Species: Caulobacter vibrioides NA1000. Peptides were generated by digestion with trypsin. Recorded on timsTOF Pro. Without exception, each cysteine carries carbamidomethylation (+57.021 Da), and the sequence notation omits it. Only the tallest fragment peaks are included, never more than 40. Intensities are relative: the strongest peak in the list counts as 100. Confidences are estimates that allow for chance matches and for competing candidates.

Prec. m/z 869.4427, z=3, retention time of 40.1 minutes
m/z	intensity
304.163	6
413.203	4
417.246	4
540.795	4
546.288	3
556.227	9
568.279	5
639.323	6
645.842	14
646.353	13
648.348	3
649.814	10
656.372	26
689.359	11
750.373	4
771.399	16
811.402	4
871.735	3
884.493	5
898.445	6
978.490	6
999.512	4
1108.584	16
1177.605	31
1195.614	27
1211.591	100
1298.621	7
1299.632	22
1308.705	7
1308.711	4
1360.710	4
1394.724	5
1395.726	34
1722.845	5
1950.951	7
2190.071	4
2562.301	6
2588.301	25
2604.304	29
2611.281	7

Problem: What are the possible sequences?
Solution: IAM[+15.9949]HVAATSPLSLSPDDLDPAAIER (prob. 0.99)

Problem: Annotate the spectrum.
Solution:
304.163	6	y2
413.203	4	internal LSPD
417.246	4	y3
540.795	4	?
546.288	3	?
556.227	9	internal PDDLD
568.279	5	?
639.323	6	b6
645.842	14	b13-H2O(2+)
646.353	13	?
648.348	3	?
649.814	10	y12(2+)
656.372	26	y6
689.359	11	b14-H2O(2+)
750.373	4	?
771.399	16	y7
811.402	4	b8
871.735	3	?
884.493	5	y8
898.445	6	b9
978.490	6	?
999.512	4	y9
1108.584	16	b11
1177.605	31	b12-H2O
1195.614	27	b12
1211.591	100	y11
1298.621	7	y12
1299.632	22	?
1308.705	7	b13
1308.711	4	?
1360.710	4	?
1394.724	5	?
1395.726	34	b14
1722.845	5	b17
1950.951	7	b19
2190.071	4	b22
2562.301	6	?
2588.301	25	?
2604.304	29	?
2611.281	7	?

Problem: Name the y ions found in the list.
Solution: y2, y3, y6, y7, y8, y9, y11 and y12.

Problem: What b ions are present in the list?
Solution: b6, b8, b9, b11, b12, b13, b14, b17, b19 and b22.